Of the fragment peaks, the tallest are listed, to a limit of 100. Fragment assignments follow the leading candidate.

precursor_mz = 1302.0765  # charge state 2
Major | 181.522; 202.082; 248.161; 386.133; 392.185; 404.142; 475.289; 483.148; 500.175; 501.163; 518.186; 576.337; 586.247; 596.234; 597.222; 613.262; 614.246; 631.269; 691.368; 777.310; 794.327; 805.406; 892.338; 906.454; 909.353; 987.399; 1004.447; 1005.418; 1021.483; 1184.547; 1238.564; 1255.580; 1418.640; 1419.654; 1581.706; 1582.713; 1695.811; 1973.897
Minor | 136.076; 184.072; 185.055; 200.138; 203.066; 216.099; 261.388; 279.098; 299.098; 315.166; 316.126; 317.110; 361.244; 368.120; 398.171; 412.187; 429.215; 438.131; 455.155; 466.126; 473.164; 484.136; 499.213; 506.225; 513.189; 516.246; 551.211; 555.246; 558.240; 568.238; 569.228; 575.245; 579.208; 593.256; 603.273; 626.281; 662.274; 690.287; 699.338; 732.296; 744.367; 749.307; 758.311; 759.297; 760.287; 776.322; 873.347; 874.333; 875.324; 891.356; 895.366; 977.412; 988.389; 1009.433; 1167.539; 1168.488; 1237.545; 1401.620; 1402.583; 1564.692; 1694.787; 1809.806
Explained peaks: 631.269: b_6; 1582.713: y_13 isotope; 1419.654: y_12 isotope; 1255.580: y_11; 1184.547: y_10; 1418.640: y_12; 1021.483: y_9; 1581.706: y_13; 906.454: y_8; 576.337: y_5; 614.246: b_6-NH3; 500.175: b_5-H2O; 501.163: b_5-NH3; 202.082: int SN; 404.142: b_4; 518.186: b_5; 248.161: y_2; 805.406: y_7; 613.262: b_6-H2O; 691.368: y_6; 386.133: b_4-H2O; 1005.418: b_9-NH3; 475.289: y_4; 777.310: b_7-NH3; 794.327: b_7; 1238.564: y_11-NH3; 392.185: int IYD; 892.338: b_8-NH3; 909.353: b_8; 316.126: int NSN; 603.273: a_6; 1564.692: y_13-NH3; 398.171: int YYA; 776.322: b_7-H2O; 891.356: b_8-H2O; 506.225: int NIYD; 1809.806: y_15; 299.098: b_3-H2O; 1694.787: y_14; 317.110: b_3; 361.244: y_3; 555.246: int YDIY; 136.076: Y immonium; 1402.583: b_12-NH3; 1168.488: b_10-NH3; 184.072: int SN-H2O; 315.166: int SNI; 216.099: int TN; 203.066: b_2; 279.098: int YD; 185.055: b_2-H2O
ID: DSNSNIYDIYYAYDTNDTNITK - confident, 99%
PTMs: none; Precursor mass error: +1.4 ppm; Share of listed intensity explained: 73%; Bonds covered: 19 of 21; Organism: Pisum sativum; Residues the ladder does not order: D1-S2, T21-K22

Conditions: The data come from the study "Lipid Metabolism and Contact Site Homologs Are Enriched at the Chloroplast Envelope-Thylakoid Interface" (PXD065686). The origin of the sample is Lathyrus oleraceus. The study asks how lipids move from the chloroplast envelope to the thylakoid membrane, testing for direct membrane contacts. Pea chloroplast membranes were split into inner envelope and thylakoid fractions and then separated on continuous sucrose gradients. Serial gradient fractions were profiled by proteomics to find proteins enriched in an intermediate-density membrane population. Sample details: material: chloroplast membrane fraction; extract: sucrose gradient membrane fraction, in-gel tryptic digest. Cleavage enzyme: trypsin. Instrument of acquisition: Orbitrap Eclipse.